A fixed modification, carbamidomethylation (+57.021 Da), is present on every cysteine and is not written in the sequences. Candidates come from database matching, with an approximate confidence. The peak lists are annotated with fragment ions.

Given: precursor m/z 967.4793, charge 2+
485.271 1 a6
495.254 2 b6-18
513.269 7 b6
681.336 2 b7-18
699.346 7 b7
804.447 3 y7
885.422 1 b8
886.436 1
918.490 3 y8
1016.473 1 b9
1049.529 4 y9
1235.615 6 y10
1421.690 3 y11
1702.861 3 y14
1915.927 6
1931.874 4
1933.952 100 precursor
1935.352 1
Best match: SSGPALWWMNGSGK[hydroxyisobutyryl]EIK
Probability correct: 0.35
Observed mass: 1932.944 Da

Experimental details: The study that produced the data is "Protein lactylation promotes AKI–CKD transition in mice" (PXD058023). The sample was taken from Mus musculus. The sample: material: kidney. Proteins were proteolysed with trypsin. MS/MS acquired on timsTOF Pro. Peaks come from MaxQuant's processed lists, in which most multiply charged fragments are given as 1+.